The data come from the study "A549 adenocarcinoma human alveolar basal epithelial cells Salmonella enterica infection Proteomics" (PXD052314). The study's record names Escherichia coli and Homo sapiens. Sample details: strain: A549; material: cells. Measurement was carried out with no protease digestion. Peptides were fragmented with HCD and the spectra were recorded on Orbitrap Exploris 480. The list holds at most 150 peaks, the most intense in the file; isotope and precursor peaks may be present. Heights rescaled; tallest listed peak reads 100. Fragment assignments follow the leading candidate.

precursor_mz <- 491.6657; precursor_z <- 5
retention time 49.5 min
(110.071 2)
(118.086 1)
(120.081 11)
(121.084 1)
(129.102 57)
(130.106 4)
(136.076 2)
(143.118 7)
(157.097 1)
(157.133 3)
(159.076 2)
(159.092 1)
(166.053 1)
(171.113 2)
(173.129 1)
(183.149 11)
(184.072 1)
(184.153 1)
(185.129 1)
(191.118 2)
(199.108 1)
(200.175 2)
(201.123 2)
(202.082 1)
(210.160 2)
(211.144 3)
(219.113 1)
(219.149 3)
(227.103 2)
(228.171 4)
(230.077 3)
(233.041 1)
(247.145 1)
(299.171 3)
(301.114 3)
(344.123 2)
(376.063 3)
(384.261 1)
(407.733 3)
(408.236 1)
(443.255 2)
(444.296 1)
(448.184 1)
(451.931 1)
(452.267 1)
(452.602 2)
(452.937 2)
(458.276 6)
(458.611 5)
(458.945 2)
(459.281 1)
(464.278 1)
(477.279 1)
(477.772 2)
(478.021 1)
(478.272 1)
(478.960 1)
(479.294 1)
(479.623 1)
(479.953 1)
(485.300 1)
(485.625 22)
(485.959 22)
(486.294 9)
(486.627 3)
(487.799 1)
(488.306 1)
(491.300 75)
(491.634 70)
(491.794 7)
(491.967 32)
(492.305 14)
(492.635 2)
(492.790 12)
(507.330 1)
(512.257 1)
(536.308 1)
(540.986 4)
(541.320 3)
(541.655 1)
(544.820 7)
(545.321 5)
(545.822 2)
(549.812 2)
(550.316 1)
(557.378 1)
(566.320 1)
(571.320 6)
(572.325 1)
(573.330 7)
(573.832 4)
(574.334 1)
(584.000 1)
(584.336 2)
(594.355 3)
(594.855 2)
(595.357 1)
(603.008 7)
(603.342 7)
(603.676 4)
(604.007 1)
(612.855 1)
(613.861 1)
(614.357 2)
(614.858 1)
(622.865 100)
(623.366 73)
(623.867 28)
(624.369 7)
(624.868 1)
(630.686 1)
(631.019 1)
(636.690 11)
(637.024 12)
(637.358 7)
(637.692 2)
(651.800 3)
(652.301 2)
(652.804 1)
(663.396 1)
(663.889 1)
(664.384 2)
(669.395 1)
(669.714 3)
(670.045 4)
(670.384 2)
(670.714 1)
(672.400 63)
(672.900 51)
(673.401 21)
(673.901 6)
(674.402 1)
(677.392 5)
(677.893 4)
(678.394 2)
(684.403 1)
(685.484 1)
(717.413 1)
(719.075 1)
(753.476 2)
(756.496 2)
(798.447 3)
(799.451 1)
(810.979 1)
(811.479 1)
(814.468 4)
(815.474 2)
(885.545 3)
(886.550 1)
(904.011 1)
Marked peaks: 110.071 Imm-H, 120.081 Imm-F, 121.084 Imm-F 13C, 159.092 Imm-W, 202.082 a2, 230.077 b2, 301.114 b3, 384.261 y3-NH3, 448.184 b4, 478.960 y13(3+), 479.294 y13(3+) 13C, 507.330 y9(2+), 540.986 y14(3+), 541.320 y14(3+) 13C, 541.655 y14(3+) 13C2, 584.000 y15(3+), 584.336 y15(3+) 13C, 603.008 y16(3+), 603.342 y16(3+) 13C, 603.676 y16(3+) 13C2, 604.007 y16(3+) 13C3, 636.690 y17(3+), 637.024 y17(3+) 13C, 637.358 y17(3+) 13C2, 637.692 y17(3+) 13C3, 669.714 y18(3+), 670.045 y18(3+) 13C, 670.384 y18(3+) 13C2, 670.714 y18(3+) 13C3, 810.979 y14(2+), 811.479 y14(2+) 13C, 885.545 y8, 886.550 y8 13C, 904.011 y16(2+)
Top candidate: NDAFVTGEWGRAHKAEGKVRLL (prob. 90%)
Molecular formula: C109H172N34O31 | Precursor mass error: -0.3 ppm | Intensity explained: 11% | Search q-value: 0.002 | Protein match: Peroxiredoxin-5, mitochondrial (PRDX5, P30044) | Protein's organism: Homo sapiens | Neutral mass: 2453.292 Da | Order not shown by the fragments: N1-D2, G10-H13, A15-L22